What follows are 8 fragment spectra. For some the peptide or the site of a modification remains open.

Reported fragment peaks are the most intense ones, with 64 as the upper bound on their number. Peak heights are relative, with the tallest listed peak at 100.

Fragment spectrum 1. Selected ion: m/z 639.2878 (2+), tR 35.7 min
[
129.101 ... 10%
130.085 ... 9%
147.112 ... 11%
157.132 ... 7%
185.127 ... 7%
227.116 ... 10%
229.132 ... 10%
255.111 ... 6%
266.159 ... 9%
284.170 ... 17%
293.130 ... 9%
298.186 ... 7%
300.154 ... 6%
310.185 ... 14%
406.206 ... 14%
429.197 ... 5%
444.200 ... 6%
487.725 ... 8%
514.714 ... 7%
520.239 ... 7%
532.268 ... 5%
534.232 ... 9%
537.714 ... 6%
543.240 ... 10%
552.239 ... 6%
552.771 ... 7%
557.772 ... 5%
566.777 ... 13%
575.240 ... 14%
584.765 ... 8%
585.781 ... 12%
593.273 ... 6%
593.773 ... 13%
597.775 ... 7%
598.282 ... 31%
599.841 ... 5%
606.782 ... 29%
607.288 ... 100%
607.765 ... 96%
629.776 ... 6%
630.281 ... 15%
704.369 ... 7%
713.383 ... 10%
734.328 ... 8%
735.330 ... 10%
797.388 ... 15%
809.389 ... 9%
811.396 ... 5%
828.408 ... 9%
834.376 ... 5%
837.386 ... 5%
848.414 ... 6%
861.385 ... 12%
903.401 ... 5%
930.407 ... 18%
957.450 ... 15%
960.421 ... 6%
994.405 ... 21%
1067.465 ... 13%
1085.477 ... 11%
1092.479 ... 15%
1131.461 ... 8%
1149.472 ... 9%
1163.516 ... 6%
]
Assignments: y1-18 129.101; y1-17 130.085; y1 147.112; y2-18 266.159; y2 284.170; a2 293.130; y3 444.200; p-64(2+) 607.288; p-18(2+) 630.281; y5 713.383; y6 828.408; b6 834.376; b7-64 930.407; y7 957.450; b7 994.405; b8-64 1067.465; b8 1131.461
Peptide candidates:
1) [+26.0157]-M[+15.9949]FEDRLC[+57.0215]HK (prob. 90%)
Mods: an acetaldehyde adduct on the N-terminus, oxidation on M1 and carbamidomethylation on C7
Share of listed intensity explained: 35%
Species: Schistosoma japonicum
Precursor neutral mass: 1276.561 Da

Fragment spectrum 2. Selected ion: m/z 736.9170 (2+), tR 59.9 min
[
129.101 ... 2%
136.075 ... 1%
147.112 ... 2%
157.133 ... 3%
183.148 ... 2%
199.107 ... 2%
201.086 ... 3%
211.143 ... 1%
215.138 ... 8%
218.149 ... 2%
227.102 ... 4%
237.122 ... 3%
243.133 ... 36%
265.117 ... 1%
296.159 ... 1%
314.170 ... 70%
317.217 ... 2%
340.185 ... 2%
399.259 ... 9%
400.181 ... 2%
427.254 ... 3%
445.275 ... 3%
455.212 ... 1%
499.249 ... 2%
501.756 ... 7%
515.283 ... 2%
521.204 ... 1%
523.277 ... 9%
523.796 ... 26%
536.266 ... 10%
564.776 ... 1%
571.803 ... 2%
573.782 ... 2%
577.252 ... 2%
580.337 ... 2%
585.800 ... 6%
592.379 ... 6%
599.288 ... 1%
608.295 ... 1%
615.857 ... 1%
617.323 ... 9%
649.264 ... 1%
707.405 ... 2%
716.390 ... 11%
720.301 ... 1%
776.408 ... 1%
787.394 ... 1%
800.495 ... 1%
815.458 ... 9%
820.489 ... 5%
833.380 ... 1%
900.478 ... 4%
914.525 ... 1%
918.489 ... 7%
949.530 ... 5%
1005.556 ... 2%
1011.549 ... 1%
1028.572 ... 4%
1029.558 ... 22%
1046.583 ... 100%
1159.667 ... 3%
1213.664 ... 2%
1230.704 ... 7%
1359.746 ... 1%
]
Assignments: y1-18 129.101; Y immonium 136.075; y1 147.112; internal-IP-28 183.148; internal-EA 201.086; internal-IP 211.143; a2 215.138; b2 243.133; b3-18 296.159; b3 314.170; a4 399.259; b4 427.254; y8-17(2+) 515.283; y8(2+) 523.796; y9(2+) 580.337; y10(2+) 615.857; internal-PQIDK[+42.0106]Y 787.394; y7 949.530; y8-18 1028.572; y8-17 1029.558; y8 1046.583; y9 1159.667; y10 1230.704; y11 1359.746
Peptide candidates:
1) IEAIPQIDK[+42.0106]YLK (prob. 85%)
Mods: acetylation on K9
Share of listed intensity explained: 69%
Species: Schistosoma japonicum
Precursor neutral mass: 1471.819 Da

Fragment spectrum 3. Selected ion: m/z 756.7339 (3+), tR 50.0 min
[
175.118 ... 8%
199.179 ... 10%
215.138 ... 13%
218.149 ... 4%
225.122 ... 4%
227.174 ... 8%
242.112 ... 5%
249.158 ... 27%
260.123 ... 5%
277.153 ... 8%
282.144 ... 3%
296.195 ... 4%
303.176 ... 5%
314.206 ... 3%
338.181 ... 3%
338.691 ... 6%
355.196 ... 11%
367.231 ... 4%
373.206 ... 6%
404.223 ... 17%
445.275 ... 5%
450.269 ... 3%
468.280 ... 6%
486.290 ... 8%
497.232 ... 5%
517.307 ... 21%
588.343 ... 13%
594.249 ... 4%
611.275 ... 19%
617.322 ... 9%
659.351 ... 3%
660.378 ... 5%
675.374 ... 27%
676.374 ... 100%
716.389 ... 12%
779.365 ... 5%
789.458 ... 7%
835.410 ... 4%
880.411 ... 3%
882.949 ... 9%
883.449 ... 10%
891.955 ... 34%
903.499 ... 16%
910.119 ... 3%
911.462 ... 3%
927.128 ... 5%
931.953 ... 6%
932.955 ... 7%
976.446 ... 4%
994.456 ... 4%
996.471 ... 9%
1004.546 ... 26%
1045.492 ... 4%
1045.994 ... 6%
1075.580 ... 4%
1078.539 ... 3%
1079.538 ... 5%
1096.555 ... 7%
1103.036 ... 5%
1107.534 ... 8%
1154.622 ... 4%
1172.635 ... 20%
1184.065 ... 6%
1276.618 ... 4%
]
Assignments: y1 175.118; a2 199.179; b2 227.174; internal-SAT-18 242.112; internal-SAT 260.123; internal-PPS 282.144; b3-18 296.195; b3 314.206; y5(2+) 338.691; internal-P[+15.9949]LQ 355.196; b4-18 367.231; internal-LSAT 373.206; b5-18 468.280; b5 486.290; internal-PPSSQ 497.232; internal-PPSSQN 611.275; y5-17 659.351; y5 676.374; y6 789.458; y16-18(2+) 882.949; y16-17(2+) 883.449; y16(2+) 891.955; y7 903.499; y8 1004.546; y9 1075.580; b11-18 1078.539; b11-17 1079.538; b11 1096.555; y10-18 1154.622; y10 1172.635
Peptide candidates:
1) LLSATPPSSQNPATNIP[+15.9949]LQFR (prob. 60%)
Precursor neutral mass: 2267.180 Da

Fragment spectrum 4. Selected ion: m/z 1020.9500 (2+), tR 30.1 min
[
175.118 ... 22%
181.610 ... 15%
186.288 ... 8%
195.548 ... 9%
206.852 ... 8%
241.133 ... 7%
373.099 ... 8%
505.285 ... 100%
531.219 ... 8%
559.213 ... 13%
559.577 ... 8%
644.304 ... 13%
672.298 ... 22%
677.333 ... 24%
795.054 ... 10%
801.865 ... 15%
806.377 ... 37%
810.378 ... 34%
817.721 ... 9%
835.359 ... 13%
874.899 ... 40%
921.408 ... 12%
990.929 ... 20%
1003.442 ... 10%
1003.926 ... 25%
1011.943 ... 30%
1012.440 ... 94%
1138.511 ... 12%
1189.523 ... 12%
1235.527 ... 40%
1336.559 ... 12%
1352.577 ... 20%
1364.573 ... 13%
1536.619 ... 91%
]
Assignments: y1 175.118; y3 505.285; a4 531.219; b4 559.213; a5 644.304; b5 672.298; y5 677.333; y12-17(2+) 801.865; y6 806.377; y12(2+) 810.378; b6 835.359; y13(2+) 874.899; y7 921.408; p-18(2+) 1011.943; p-17(2+) 1012.440; y9-17 1189.523; b9 1235.527; y10-17 1352.577; b10 1364.573; b12 1536.619
Peptide candidates:
1) YEEHLYERDEGDKW[+15.9949]R (prob. 70%)
Precursor neutral mass: 2039.885 Da

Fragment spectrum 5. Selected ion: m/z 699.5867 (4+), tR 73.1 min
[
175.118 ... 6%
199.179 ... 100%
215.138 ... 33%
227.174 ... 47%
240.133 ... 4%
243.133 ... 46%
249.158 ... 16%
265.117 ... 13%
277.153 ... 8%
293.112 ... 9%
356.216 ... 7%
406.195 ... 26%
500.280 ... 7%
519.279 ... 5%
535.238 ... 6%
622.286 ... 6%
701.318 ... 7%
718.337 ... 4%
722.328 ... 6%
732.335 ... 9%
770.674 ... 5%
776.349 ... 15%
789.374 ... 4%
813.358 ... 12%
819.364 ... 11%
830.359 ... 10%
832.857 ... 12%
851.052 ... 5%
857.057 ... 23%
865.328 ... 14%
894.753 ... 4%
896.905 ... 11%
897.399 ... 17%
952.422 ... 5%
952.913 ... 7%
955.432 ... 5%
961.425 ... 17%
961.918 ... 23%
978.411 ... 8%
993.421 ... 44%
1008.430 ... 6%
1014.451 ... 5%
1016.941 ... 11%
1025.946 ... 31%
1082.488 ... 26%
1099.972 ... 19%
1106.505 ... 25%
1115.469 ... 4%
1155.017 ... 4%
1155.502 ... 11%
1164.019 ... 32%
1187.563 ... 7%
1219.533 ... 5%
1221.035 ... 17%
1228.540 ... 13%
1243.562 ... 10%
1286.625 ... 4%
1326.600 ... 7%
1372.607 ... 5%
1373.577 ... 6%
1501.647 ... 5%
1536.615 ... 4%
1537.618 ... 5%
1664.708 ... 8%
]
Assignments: a2 199.179; internal-LE-28 215.138; b2 227.174; internal-LE 243.133; internal-YL-28 249.158; internal-EY-28 265.117; internal-YL 277.153; internal-EY 293.112; internal-LLE 356.216; internal-LEY 406.195; internal-LLEY 519.279; internal-EYLE 535.238; y10(2+) 622.286; y6 701.318; y18(3+) 776.349; y19(3+) 819.364; y7 830.359; y13(2+) 832.857; y20(3+) 857.057; y21(3+) 894.753; y14(2+) 896.905; y14(2+)+i 897.399; y15-18(2+) 952.422; y15-17(2+) 952.913; y15(2+) 961.425; y8 993.421; y16-18(2+) 1016.941; y16(2+) 1025.946; y17(2+) 1082.488; y9 1106.505; y18-18(2+) 1155.017; y18-17(2+) 1155.502; y18(2+) 1164.019; y19-18(2+) 1219.533; y19(2+) 1228.540; y10 1243.562; y11 1372.607; y12 1501.647; y13 1664.708
Peptide candidates:
1) LLLEYLEEKYEEHLYERD[-18.0106]EGDK (prob. 35%)
2) LLLEYLEEKYEEHLYERDEGD[-18.0106]K (prob. 30%)
3) LLLEYLEEKYEEHLYERDE[-18.0106]GDK (prob. 20%)
Species: Schistosoma japonicum
Precursor neutral mass: 2794.318 Da

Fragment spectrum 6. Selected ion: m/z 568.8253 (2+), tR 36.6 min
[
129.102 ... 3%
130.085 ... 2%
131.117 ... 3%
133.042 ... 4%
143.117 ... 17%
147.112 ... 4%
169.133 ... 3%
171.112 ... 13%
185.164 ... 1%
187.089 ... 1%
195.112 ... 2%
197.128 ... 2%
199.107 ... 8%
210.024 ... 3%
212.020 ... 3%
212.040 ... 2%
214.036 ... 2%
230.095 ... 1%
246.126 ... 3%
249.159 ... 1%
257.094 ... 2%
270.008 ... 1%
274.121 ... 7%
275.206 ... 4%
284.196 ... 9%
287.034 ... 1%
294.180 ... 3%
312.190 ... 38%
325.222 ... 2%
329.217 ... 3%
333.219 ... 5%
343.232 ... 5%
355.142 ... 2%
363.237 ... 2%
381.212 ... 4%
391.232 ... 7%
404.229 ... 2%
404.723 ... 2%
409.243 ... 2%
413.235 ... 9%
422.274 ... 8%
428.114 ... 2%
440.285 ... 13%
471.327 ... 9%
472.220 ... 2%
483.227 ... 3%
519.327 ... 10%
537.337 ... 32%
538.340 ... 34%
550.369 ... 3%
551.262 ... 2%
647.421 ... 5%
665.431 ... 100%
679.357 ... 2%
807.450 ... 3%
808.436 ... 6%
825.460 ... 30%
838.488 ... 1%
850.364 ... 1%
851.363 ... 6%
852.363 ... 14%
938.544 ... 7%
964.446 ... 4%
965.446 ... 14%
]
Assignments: y1-18 129.102; y1-17 130.085; C(cam) immonium 133.042; y1 147.112; internal-PV-28 169.133; a2 171.112; internal-PP 195.112; internal-PV 197.128; b2 199.107; internal-LC[+57.0215]-28 246.126; internal-LC[+57.0215] 274.121; y2 275.206; a3 284.196; b3-18 294.180; b3 312.190; internal-PVK 325.222; y6(2+) 333.219; internal-C[+57.0215]PP 355.142; internal-PPPV 391.232; y7-17(2+) 404.723; y7(2+) 413.235; internal-PPVK 422.274; y4 471.327; b4 472.220; internal-PPPVK 519.327; b5-18 551.262; y6 665.431; y7-17 808.436; y7 825.460; y8 938.544
Peptide candidates:
1) [+27.9949]-AVLC[+57.0215]PPPVKK (prob. 90%)
Mods: formylation on the N-terminus and carbamidomethylation on C4
Share of listed intensity explained: 61%
Precursor neutral mass: 1135.636 Da

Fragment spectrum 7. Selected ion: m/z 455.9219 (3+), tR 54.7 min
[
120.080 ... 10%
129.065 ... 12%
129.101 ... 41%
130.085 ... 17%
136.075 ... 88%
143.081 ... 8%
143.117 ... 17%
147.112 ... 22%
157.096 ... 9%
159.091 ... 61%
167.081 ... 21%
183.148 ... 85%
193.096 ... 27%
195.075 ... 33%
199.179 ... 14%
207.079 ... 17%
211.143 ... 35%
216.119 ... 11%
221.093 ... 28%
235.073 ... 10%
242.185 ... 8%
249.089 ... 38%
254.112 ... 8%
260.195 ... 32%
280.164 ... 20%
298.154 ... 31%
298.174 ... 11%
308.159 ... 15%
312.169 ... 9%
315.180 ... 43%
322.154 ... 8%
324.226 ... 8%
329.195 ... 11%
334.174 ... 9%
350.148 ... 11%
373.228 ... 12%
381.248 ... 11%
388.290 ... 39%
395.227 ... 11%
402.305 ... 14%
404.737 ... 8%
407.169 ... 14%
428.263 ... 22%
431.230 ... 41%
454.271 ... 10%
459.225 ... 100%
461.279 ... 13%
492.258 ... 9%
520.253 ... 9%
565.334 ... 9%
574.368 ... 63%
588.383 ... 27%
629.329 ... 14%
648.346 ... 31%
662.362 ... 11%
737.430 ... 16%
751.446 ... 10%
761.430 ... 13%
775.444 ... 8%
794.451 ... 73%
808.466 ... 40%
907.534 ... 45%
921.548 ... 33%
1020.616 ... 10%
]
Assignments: none made
Peptide candidates: no peptide assigned
Precursor neutral mass: 1364.744 Da

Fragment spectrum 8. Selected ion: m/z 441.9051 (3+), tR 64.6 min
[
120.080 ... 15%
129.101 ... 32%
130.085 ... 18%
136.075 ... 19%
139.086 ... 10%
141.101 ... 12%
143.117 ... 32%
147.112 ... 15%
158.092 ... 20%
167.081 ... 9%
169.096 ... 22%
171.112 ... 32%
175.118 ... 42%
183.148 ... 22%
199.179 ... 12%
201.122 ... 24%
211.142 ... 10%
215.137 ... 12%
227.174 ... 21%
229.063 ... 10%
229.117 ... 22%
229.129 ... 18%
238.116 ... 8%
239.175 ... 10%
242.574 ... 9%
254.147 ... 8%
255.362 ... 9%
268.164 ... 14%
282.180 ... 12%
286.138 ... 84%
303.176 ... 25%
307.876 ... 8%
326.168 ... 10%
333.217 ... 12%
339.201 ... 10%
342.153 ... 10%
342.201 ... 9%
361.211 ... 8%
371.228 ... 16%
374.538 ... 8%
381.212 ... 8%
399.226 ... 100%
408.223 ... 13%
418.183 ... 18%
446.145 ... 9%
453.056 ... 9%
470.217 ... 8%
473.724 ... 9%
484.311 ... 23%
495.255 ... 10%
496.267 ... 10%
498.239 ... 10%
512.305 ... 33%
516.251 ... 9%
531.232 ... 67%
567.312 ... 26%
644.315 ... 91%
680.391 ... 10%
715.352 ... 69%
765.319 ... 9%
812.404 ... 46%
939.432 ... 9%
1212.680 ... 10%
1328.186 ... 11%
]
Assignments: internal-PA-28 141.101; a2 143.117; y1-17 158.092; internal-PA 169.096; b2 171.112; y1 175.118; internal-LP-28 183.148; internal-LD-28 201.122; internal-LP 211.142; internal-N[-17.0265]M 229.063; internal-LD 229.117; internal-LPA 282.180; internal-GLD 286.138; y2 303.176; internal-DLP 326.168; internal-LDL 342.201; b4-18 381.212; a5 484.311; b5 512.305; y4 531.232; y5 644.315; b7 680.391; y6 715.352; y7 812.404
Peptide candidates:
1) IGLDLPALN[-17.0265]MQR (prob. 70%)
Precursor neutral mass: 1322.693 Da

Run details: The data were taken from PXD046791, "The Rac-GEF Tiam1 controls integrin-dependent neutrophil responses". Biological source: Mus musculus. The study asks how the Rac-GEF Tiam1 controls neutrophil adhesion, migration and effector responses. Proteins binding nucleotide-free GST-Rac1-G15A were pulled down from fMLP-stimulated wild type and Tiam1 knockout mouse neutrophils and identified by mass spectrometry. The sample: material: neutrophils; treatment: fMLP; bait GST-Rac1-G15A; extract: GST-Rac1-G15A pull-down, high-pH reversed-phase fractions. Digestion: trypsin. The fragmentation method was HCD, and the measurements were made on Orbitrap Fusion Lumos.